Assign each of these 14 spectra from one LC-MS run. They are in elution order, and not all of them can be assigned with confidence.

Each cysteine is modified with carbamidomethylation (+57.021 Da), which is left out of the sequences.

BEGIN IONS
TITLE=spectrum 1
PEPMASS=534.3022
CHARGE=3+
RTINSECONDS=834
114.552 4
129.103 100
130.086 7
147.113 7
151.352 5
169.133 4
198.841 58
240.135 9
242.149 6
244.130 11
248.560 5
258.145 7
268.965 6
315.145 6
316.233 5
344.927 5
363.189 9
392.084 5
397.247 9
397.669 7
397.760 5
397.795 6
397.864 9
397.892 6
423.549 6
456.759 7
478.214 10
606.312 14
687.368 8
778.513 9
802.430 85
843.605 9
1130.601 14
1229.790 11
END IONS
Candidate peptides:
  KTAAVAEKPVKDTDK (confidence 90%)
Modifications: none | Calculated mass: 1599.8832 Da | Bonds covered: 6 of 14
Assigned peaks: 147.11 [y1], 363.19 [y3], 478.21 [y4], 606.31 [y5], 802.43 [y7], 1130.60 [y10], 129.10 [y1-H2O], 130.09 [y1-NH3], 244.13 [y2-H2O], 687.37 [y6-H2O], 456.76 [y8-H2O 2+], 242.15 [internal-AAV]

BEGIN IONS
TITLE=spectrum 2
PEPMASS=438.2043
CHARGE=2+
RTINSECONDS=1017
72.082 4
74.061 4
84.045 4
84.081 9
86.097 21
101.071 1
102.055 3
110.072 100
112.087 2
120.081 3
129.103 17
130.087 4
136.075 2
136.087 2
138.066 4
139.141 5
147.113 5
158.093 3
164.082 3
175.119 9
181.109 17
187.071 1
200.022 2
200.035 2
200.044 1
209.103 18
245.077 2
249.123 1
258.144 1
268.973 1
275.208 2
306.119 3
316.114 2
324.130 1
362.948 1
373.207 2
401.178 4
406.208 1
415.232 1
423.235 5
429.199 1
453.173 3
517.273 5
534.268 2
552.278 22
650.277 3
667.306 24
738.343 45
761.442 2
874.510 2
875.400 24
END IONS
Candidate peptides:
  HADEFTR (confidence 99%)
Modifications: none | Calculated mass: 874.3933 Da | Bonds covered: 5 of 6
Assigned peaks: 175.12 [y1], 423.24 [y3], 552.28 [y4], 667.31 [y5], 738.34 [y6], 209.10 [b2], 324.13 [b3], 453.17 [b4], 158.09 [y1-NH3], 406.21 [y3-NH3], 534.27 [y4-H2O], 650.28 [y5-NH3], 306.12 [b3-H2O], 181.11 [a2], 429.20 [precursor-H2O 2+], 875.40 [precursor], 187.07 [internal-AD], 245.08 [internal-DE], 249.12 [internal-FT], 316.11 [internal-ADE], 74.06 [Imm-T], 84.05 [Imm-E-H2O], 102.06 [Imm-E], 110.07 [Imm-H], 112.09 [Imm-R-NH3], 120.08 [Imm-F]

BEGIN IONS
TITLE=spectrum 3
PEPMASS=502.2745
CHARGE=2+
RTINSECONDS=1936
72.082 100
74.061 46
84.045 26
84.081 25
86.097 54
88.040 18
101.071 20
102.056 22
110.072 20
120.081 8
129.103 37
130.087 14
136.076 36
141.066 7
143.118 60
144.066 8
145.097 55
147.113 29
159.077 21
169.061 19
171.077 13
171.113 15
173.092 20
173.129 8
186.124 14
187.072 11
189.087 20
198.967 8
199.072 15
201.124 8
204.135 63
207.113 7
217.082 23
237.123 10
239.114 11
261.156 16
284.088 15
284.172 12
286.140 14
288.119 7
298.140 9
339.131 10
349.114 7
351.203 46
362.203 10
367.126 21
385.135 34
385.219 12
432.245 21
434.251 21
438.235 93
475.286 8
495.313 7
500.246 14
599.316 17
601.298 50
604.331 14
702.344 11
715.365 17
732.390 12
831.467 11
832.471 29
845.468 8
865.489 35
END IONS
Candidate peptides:
  SALQELSQK (confidence 90%)
Modifications: none | Calculated mass: 1002.5346 Da | Bonds covered: 6 of 8
Assigned peaks: 147.11 [y1], 362.20 [y3], 475.29 [y4], 604.33 [y5], 732.39 [y6], 845.47 [y7], 159.08 [b2], 129.10 [y1-H2O], 130.09 [y1-NH3], 715.37 [y6-NH3], 141.07 [b2-H2O], 84.05 [Imm-E-H2O], 84.08 [Imm-K-NH3], 86.10 [Imm-L/I], 101.07 [Imm-Q], 102.06 [Imm-E]
Likely also present: TADTVEDAVVDTHK (3+), giving 173.09 [b2], 284.17 [y2], 288.12 [b3], 385.22 [y3], 500.25 [y4], 599.32 [y5]

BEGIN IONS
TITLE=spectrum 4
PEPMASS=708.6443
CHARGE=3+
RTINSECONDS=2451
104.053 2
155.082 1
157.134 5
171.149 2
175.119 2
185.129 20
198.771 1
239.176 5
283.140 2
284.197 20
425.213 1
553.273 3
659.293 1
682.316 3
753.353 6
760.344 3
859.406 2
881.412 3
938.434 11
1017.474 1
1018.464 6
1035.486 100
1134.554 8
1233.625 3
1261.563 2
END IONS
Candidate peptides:
  MSSGEMLQGNTEVTSEMHR (confidence 90%)
Modifications: none | Calculated mass: 2122.9082 Da | Bonds covered: 5 of 18
Assigned peaks: 175.12 [y1], 659.29 [y5], 760.34 [y6], 859.41 [y7], 881.41 [y15 2+], 104.05 [Imm-M]
Likely also present: ALVVPGQAEQYSR (2+), giving 185.13 [b2], 284.20 [b3], 425.21 [y3], 553.27 [y4], 682.32 [y5], 753.35 [y6], 938.43 [y8], 1035.49 [y9], 1134.55 [y10], 1233.63 [y11]

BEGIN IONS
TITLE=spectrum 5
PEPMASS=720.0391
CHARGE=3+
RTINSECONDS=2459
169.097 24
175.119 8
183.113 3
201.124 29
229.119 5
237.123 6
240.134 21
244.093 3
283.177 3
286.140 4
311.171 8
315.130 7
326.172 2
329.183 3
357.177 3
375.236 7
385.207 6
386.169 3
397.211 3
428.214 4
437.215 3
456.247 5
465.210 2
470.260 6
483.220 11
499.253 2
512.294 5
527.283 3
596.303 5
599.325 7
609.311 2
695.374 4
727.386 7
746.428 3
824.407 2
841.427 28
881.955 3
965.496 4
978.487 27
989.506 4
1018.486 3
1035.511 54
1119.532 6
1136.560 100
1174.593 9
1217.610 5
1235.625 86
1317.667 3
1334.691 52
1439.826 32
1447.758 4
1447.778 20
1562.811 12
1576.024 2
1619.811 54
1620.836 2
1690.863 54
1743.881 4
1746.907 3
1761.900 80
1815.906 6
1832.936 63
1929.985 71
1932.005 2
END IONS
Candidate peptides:
  DLPAAAGDIVVTGHNQSHSIR (confidence 98%)
Modifications: none | Calculated mass: 2157.0927 Da | Bonds covered: 17 of 20
Assigned peaks: 175.12 [y1], 375.24 [y3], 512.29 [y4], 599.33 [y5], 727.39 [y6], 841.43 [y7], 978.49 [y8], 1035.51 [y9], 1136.56 [y10], 1235.63 [y11], 1334.69 [y12], 1447.78 [y13], 1562.81 [y14], 1690.86 [y16], 1761.90 [y17], 1832.94 [y18], 1929.99 [y19], 965.50 [y19 2+], 229.12 [b2], 326.17 [b3], 397.21 [b4], 596.30 [b7], 1018.49 [y9-NH3], 1119.53 [y10-NH3], 1217.61 [y11-H2O], 609.31 [y11-H2O 2+], 1743.88 [y17-H2O], 1815.91 [y18-NH3], 201.12 [a2], 169.10 [internal-PA], 240.13 [internal-PAA], 244.09 [internal-AGD], 286.14 [internal-GDI], 311.17 [internal-PAAA], 315.13 [internal-AAGD], 357.18 [internal-AGDI], 385.21 [internal-GDIV], 483.22 [internal-PAAAGD]

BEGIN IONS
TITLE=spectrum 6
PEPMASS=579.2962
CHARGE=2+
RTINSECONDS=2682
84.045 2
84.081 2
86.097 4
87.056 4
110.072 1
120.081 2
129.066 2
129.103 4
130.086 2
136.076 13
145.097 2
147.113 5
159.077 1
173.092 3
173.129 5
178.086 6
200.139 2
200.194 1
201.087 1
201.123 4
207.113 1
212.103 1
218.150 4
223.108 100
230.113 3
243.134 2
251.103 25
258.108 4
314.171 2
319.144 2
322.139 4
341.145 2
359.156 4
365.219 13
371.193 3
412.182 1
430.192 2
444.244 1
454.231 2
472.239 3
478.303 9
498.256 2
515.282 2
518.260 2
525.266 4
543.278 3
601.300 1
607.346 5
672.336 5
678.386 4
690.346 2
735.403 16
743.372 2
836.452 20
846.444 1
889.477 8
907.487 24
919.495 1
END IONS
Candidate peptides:
  SYATGAELFAK (confidence 99%)
Modifications: none | Calculated mass: 1156.5764 Da | Bonds covered: 9 of 10
Assigned peaks: 147.11 [y1], 218.15 [y2], 365.22 [y3], 478.30 [y4], 607.35 [y5], 678.39 [y6], 735.40 [y7], 836.45 [y8], 907.49 [y9], 251.10 [b2], 322.14 [b3], 129.10 [y1-H2O], 130.09 [y1-NH3], 200.14 [y2-H2O], 201.12 [y2-NH3], 889.48 [y9-H2O], 223.11 [a2], 129.07 [internal-GA], 145.10 [internal-AT-CO], 159.08 [internal-TG], 173.09 [internal-AT], 201.09 [internal-AE], 212.10 [internal-ATG-H2O], 230.11 [internal-ATG], 243.13 [internal-EL], 258.11 [internal-GAE], 314.17 [internal-AEL], 359.16 [internal-TGAE], 371.19 [internal-GAEL], 84.05 [Imm-E-H2O], 84.08 [Imm-K-NH3], 86.10 [Imm-L/I], 120.08 [Imm-F], 136.08 [Imm-Y]

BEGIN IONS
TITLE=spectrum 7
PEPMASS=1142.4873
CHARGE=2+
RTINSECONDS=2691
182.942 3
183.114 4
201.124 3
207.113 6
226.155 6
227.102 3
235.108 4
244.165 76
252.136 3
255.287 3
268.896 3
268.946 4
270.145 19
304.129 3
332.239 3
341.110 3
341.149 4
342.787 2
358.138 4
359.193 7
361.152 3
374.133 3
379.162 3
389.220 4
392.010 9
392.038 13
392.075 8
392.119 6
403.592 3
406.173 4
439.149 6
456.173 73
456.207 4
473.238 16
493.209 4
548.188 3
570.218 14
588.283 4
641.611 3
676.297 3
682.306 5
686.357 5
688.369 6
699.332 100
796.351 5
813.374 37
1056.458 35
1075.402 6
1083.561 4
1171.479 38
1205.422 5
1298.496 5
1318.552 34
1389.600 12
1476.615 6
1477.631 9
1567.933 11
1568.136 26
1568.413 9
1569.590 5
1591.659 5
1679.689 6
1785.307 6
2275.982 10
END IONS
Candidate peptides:
  LSSFGNSDSAFDNENPENDPK (confidence 99%)
Modifications: none | Calculated mass: 2282.9564 Da | Bonds covered: 12 of 20
Assigned peaks: 244.17 [y2], 359.19 [y3], 473.24 [y4], 699.33 [y6], 813.37 [y7], 1056.46 [y9], 1171.48 [y10], 1318.55 [y11], 1389.60 [y12], 1476.62 [y13], 1591.66 [y14], 201.12 [b2], 226.16 [y2-H2O], 456.21 [y4-NH3], 682.31 [y6-NH3], 796.35 [y7-NH3], 183.11 [b2-H2O], 270.15 [b3-H2O], 588.28 [b6-H2O], 676.30 [b7-NH3], 207.11 [internal-SF-CO], 227.10 [internal-PE], 235.11 [internal-SF], 358.14 [internal-NEN], 374.13 [internal-GNSD], 379.16 [internal-SSFG], 406.17 [internal-SFGN], 456.17 [internal-PEND], 1477.63 [y13 13C]

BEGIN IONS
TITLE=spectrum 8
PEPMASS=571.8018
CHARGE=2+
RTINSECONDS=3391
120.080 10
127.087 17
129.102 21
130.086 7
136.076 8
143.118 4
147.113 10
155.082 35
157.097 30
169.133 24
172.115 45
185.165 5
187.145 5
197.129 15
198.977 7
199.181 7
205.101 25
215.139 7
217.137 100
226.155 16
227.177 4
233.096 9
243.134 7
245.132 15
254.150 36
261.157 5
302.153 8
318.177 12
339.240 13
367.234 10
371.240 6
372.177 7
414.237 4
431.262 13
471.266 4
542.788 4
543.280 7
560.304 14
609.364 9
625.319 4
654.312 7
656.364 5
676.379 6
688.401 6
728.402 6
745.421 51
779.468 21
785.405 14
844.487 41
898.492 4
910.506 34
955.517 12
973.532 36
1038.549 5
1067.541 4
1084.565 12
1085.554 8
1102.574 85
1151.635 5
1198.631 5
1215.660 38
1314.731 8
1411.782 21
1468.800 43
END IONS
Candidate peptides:
  TMMGISYLVK (confidence 90%)
Modifications: none | Calculated mass: 1141.5875 Da | Bonds covered: 4 of 9
Assigned peaks: 147.11 [y1], 609.36 [y5], 779.47 [y7], 910.51 [y8], 233.10 [b2], 129.10 [y1-H2O], 130.09 [y1-NH3], 205.10 [a2], 136.08 [Imm-Y]
Likely also present: MLGPVIEEVGKEIGNK (3+), giving 245.13 [b2], 261.16 [y2], 302.15 [b3], 318.18 [y3], 431.26 [y4], 560.30 [y5], 688.40 [y6], 745.42 [y7], 844.49 [y8], 973.53 [y9], 1102.57 [y10], 1215.66 [y11], 1314.73 [y12], 1411.78 [y13], 1468.80 [y14]

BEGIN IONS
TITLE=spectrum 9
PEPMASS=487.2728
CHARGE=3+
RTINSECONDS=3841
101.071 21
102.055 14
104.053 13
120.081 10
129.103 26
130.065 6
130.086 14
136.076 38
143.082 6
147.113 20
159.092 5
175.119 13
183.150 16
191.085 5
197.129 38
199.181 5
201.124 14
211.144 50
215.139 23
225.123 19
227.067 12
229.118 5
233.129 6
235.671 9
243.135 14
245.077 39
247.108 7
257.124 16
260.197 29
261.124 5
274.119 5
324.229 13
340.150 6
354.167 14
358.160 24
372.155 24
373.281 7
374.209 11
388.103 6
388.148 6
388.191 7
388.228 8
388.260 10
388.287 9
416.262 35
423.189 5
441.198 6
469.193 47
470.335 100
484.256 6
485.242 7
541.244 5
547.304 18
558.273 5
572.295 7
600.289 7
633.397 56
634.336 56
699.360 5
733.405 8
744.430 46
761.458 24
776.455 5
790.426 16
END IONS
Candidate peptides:
  EIEDLVQYPLIK (confidence 99%)
Modifications: none | Calculated mass: 1458.7970 Da | Bonds covered: 8 of 11
Assigned peaks: 147.11 [y1], 260.20 [y2], 373.28 [y3], 470.34 [y4], 235.67 [y4 2+], 633.40 [y5], 761.46 [y6], 243.14 [b2], 600.29 [b5], 699.36 [b6], 129.10 [y1-H2O], 130.09 [y1-NH3], 744.43 [y6-NH3], 225.12 [b2-H2O], 354.17 [b3-H2O], 469.19 [b4-H2O], 102.06 [a1], 215.14 [a2], 572.30 [a5], 183.15 [internal-PL-CO], 201.12 [internal-DL-CO], 211.14 [internal-PL], 227.07 [internal-ED-H2O], 229.12 [internal-DL], 233.13 [internal-YP-CO], 245.08 [internal-ED], 261.12 [internal-YP], 324.23 [internal-PLI], 340.15 [internal-IED-H2O], 358.16 [internal-IED], 374.21 [internal-YPL], 101.07 [Imm-Q], 136.08 [Imm-Y]
Likely also present: LGANAMLGVSMAVAR (3+), giving 175.12 [y1], 416.26 [y4], 547.30 [y5], 558.27 [b6], 634.34 [y6], 733.41 [y7], 790.43 [y8]

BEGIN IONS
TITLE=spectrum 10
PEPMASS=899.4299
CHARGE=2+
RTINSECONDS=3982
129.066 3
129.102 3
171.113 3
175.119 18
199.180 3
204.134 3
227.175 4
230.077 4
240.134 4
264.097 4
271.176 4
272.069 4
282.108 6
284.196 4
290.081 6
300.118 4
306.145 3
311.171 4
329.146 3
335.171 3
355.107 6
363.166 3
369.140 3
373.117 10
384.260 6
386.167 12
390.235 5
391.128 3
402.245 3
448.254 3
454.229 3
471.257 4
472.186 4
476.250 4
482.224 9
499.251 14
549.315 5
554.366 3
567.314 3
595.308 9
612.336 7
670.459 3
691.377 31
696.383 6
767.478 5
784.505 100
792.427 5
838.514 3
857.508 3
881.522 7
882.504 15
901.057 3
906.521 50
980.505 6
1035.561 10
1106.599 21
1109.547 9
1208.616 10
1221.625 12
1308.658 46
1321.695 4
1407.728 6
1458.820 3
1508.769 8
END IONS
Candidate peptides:
  ECTVSDAEPIFFLNR (confidence 99%)
Modifications: only the fixed ones | Calculated mass: 1796.8403 Da | Bonds covered: 11 of 14
Assigned peaks: 175.12 [y1], 402.25 [y3], 549.32 [y4], 696.38 [y5], 906.52 [y7], 1035.56 [y8], 1106.60 [y9], 1221.63 [y10], 1308.66 [y11], 1407.73 [y12], 1508.77 [y13], 290.08 [b2], 391.13 [b3], 272.07 [b2-H2O], 373.12 [b3-H2O], 472.19 [b4-H2O]
Likely also present: GISAFIVESTTPGFSVGK (2+), giving 171.11 [b2], 204.13 [y2], 390.24 [y4], 476.25 [b5], 691.38 [y7], 792.43 [y8], 980.51 [y10], 1109.55 [y11], 1208.62 [y12], 1321.70 [y13]

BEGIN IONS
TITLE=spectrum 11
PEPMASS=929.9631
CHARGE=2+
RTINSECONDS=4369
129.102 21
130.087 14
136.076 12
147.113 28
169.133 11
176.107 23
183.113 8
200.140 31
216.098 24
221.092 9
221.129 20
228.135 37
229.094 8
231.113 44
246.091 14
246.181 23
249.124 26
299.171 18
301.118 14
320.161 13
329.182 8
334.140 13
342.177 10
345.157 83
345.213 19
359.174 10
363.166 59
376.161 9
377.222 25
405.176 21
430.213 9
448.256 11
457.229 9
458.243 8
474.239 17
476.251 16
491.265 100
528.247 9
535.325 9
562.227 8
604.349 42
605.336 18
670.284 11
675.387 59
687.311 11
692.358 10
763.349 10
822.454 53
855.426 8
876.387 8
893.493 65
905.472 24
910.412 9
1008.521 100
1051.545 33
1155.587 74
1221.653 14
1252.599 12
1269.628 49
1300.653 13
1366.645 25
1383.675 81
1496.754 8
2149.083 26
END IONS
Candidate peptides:
  FTNLNNFDAFAINMVK (confidence 99%)
Modifications: none | Calculated mass: 1857.9084 Da | Bonds covered: 14 of 15
Assigned peaks: 147.11 [y1], 246.18 [y2], 377.22 [y3], 491.27 [y4], 604.35 [y5], 675.39 [y6], 822.45 [y7], 893.49 [y8], 1008.52 [y9], 1155.59 [y10], 1269.63 [y11], 1383.68 [y12], 1496.75 [y13], 249.12 [b2], 363.17 [b3], 476.25 [b4], 129.10 [y1-H2O], 130.09 [y1-NH3], 474.24 [y4-NH3], 1252.60 [y11-NH3], 1366.65 [y12-NH3], 231.11 [b2-H2O], 345.16 [b3-H2O], 458.24 [b4-H2O], 687.31 [b6-NH3], 221.13 [a2], 448.26 [a4], 200.14 [internal-NL-CO], 216.10 [internal-TN], 228.14 [internal-NL], 229.09 [internal-NN], 246.09 [internal-NM], 299.17 [internal-AIN], 329.18 [internal-TNL], 334.14 [internal-FDA], 342.18 [internal-NLN], 359.17 [internal-INM], 376.16 [internal-NNF], 405.18 [internal-DAFA], 430.21 [internal-AINM]

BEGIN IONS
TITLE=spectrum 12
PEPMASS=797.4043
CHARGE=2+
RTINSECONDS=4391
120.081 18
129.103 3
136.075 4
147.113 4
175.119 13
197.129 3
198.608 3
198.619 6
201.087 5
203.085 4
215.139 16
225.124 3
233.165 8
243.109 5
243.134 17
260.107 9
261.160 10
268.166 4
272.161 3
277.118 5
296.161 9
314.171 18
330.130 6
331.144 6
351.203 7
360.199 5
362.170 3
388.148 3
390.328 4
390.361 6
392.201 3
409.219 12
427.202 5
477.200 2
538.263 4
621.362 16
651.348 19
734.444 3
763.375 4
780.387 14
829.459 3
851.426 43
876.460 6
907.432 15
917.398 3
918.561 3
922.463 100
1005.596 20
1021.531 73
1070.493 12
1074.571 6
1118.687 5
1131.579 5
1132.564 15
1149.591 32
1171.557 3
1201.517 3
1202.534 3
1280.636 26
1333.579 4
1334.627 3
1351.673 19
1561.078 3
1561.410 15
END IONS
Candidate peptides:
  ELAMQVAAEIESFR (confidence 99%)
Modifications: none | Calculated mass: 1592.7868 Da | Bonds covered: 11 of 13
Assigned peaks: 175.12 [y1], 409.22 [y3], 538.26 [y4], 651.35 [y5], 780.39 [y6], 851.43 [y7], 922.46 [y8], 1021.53 [y9], 1149.59 [y10], 1280.64 [y11], 1351.67 [y12], 243.13 [b2], 314.17 [b3], 1131.58 [y10-H2O], 1132.56 [y10-NH3], 225.12 [b2-H2O], 296.16 [b3-H2O], 427.20 [b4-H2O], 215.14 [a2], 203.09 [internal-AM], 260.11 [internal-MQ], 331.14 [internal-AMQ], 120.08 [Imm-F]
Likely also present: EAEFISAILPTYIK (2+), giving 147.11 [y1], 201.09 [b2], 330.13 [b3], 477.20 [b4], 621.36 [y5], 734.44 [y6], 918.56 [y8], 1005.60 [y9], 1118.69 [y10]

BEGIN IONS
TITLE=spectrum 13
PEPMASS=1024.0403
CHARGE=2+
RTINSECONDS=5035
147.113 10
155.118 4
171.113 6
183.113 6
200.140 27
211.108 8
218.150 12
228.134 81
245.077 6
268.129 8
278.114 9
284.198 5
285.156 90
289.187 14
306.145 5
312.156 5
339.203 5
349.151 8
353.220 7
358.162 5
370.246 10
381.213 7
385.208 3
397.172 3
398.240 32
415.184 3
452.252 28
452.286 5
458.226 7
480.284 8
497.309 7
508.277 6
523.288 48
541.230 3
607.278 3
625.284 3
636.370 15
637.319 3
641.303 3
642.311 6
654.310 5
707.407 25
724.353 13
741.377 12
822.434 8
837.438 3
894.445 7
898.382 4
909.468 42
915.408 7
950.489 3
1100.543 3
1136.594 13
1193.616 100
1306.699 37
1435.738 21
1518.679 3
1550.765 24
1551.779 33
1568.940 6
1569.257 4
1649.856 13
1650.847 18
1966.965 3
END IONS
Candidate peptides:
  NLGLVDELGNLSDAIAYAAK (confidence 99%)
Modifications: none | Calculated mass: 2046.0633 Da | Bonds covered: 17 of 19
Assigned peaks: 147.11 [y1], 218.15 [y2], 289.19 [y3], 452.25 [y4], 523.29 [y5], 636.37 [y6], 707.41 [y7], 822.43 [y8], 909.47 [y9], 1136.59 [y11], 1193.62 [y12], 1306.70 [y13], 1435.74 [y14], 1550.77 [y15], 228.13 [b2], 285.16 [b3], 398.24 [b4], 497.31 [b5], 741.38 [b7], 211.11 [b2-NH3], 268.13 [b3-NH3], 381.21 [b4-NH3], 480.28 [b5-NH3], 724.35 [b7-NH3], 837.44 [b8-NH3], 200.14 [a2], 370.25 [a4], 171.11 [internal-LG], 245.08 [internal-DE], 284.20 [internal-LGL], 306.15 [internal-AYA], 358.16 [internal-DEL], 385.21 [internal-GLVD], 415.18 [internal-DELG], 1551.78 [y15 13C]

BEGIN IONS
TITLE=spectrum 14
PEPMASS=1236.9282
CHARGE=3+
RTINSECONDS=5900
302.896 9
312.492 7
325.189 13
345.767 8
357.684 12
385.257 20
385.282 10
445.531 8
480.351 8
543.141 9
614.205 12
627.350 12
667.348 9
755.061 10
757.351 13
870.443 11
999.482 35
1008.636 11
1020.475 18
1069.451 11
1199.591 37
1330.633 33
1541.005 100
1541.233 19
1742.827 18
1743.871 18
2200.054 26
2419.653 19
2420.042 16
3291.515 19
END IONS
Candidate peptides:
  AGVPVWNGLTDDFHPTQMLADIMTVEENFGYLK (confidence 60%)
Assigned peaks: 627.35 [y5], 870.44 [y7], 999.48 [y8], 1199.59 [y10], 1330.63 [y11], 2200.05 [y19], 325.19 [b4], 1541.23 [y27-H2O 2+]

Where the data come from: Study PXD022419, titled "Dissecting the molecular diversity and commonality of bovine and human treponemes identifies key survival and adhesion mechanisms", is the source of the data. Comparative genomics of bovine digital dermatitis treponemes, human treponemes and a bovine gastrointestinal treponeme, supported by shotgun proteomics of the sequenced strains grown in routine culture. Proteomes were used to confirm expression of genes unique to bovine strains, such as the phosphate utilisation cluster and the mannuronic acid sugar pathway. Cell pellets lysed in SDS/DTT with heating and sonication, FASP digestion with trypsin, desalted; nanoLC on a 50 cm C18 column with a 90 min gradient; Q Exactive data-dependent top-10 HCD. Sample details: organism: Treponema phagedenis; material: cell pellet. Protein cleavage by trypsin. Mass spectrometer used: Q Exactive.